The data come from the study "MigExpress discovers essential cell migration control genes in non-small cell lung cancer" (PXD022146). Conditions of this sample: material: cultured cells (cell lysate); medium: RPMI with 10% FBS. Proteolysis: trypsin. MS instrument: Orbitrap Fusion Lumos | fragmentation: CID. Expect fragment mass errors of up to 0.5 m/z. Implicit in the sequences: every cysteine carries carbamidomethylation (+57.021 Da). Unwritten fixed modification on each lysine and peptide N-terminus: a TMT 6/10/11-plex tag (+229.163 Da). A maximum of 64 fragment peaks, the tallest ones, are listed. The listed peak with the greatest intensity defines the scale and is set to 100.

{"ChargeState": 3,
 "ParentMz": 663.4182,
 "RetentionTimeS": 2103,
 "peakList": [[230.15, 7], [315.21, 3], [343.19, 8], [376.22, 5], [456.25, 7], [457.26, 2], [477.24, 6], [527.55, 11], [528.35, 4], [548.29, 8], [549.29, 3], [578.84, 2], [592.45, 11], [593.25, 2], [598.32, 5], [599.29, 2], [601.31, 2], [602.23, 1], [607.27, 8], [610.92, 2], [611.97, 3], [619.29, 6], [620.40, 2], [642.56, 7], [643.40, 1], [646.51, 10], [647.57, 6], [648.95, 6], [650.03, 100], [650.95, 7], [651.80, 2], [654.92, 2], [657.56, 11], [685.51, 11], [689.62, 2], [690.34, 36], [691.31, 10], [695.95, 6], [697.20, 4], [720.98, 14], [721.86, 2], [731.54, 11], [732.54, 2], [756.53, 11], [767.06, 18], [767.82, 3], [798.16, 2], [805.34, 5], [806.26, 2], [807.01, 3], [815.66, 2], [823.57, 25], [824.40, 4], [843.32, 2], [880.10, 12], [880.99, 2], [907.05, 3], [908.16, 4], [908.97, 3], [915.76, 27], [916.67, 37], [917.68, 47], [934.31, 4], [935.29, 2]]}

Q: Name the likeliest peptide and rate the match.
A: LLAAVKEDAAATK (99%)

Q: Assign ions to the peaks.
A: 650.03 [b8++], 690.34 [y5], 823.57 [y12++], 767.06 [y11++], 720.98 [b10++], 657.56 [precursor-H2O+++], 592.45 [b7++], 731.54 [y10++], 756.53 [b11++], 685.51 [b9++], 691.31 [y5 iso1], 646.51 [y8++], 548.29 [y3], 343.19 [b1], 456.25 [b2], 619.29 [y4], 477.24 [y2], 695.95 [y9++], 805.34 [y6], 376.22 [y1], 598.32 [b4], 807.01 [b12++], 315.21 [a1], 549.29 [y3 iso1], 620.40 [y4 iso1], 457.26 [b2 iso1], 599.29 [b4 iso1], 806.26 [y6 iso1]

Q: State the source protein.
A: Kinectin (KTN1, Q86UP2), residues 340 to 352.